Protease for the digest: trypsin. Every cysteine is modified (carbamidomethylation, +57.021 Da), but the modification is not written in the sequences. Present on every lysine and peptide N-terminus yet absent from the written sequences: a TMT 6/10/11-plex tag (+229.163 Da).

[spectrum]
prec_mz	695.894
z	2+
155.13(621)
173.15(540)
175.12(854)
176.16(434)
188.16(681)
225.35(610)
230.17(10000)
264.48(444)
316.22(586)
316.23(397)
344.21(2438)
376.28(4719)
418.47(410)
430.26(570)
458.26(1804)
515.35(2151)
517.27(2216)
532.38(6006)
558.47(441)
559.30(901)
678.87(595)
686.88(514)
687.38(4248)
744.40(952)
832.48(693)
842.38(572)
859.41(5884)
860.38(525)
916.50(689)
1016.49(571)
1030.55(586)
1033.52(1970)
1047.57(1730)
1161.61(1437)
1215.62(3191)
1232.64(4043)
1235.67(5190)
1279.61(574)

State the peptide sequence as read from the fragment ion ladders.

The precursor's neutral mass is 1389.773 Da, given m/z 695.894 and charge 2+.

The y ions, taken from the C-terminus, build up from water plus a proton (19.018):
y1 376.28: +357.26 = K(+229.16)
y2 532.38: +156.10 = R
y 832.48: +300.10 = a gap, not read here
y 1047.57: +215.09 = a gap that could be N + T, or Q + S
Remaining mass between the last y ion and MH+: 343.21 = N with the terminal +229.16

b series read N-terminus first; origin at a proton (1.007):
b1 344.21: +343.20 = N with the terminal +229.16
b2 458.26: +114.05 = N
b3 559.30: +101.04 = T
b 859.41: +300.11 = a gap that could be H + Y, or N + W
Remainder from the last b ion to MH+ minus water: 513.36 = a gap that could be K(+229.16) + R

Sequence with mass gaps: NNT[300.11 Da]RK.

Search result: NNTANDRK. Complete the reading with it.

AND accounts for the 300.11 gap (calc. 300.107).
Peptide mass: 1389.773 Da (calculated).

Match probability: 98%
What each peak is:
cleaved tag 230.17
a1 316.22
b1 344.21
y1 376.28
a2 430.26
b2 458.26
y2-NH3 515.35
y2 532.38
b3 559.30
p-H2O++ 686.88
p-NH3++ 687.38
y5 832.48
b6-NH3 842.38
b6 859.41
y7-NH3 1030.55
y7 1047.57